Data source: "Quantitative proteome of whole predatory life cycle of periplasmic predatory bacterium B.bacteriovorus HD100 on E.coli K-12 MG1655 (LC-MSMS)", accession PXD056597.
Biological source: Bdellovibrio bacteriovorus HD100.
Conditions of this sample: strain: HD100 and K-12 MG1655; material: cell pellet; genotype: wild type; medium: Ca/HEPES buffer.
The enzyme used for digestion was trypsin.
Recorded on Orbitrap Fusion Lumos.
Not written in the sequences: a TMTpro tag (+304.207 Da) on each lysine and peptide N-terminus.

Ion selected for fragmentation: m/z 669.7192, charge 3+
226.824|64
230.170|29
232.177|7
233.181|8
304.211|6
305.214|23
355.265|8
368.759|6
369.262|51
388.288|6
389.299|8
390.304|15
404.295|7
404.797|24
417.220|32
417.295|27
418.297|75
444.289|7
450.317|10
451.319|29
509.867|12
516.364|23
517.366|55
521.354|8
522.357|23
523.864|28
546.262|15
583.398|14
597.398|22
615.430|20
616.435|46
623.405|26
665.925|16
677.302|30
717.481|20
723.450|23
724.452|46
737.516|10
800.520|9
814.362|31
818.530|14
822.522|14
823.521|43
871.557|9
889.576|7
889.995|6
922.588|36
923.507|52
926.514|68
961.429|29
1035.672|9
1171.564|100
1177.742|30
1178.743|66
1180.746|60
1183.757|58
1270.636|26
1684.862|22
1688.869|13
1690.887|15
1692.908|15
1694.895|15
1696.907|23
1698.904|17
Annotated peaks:
ion	m/z
intact tag	305.214
b1 2+	369.262
y4	417.220
b4 2+	523.864
y5	546.262
b5 2+	597.398
b6 2+	665.925
y6	677.302
b1	737.516
y7	814.362
y8	961.429
y10	1171.564
y11	1270.636
What it could be:
1. KVPIFHMEAGNR, 99%
Bond coverage: 7 of 11; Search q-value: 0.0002; Species: Bdellovibrio bacteriovorus; Stretches of unproven order: P3-I4, A9-R12
Probable co-eluting peptide: LVVTTAK (2+), giving y1 451.319, b2 517.366, y2 522.357, b3 616.435, y3 623.405, b4 717.481, y4 724.452, b5 818.530, y5 823.521, y6 922.588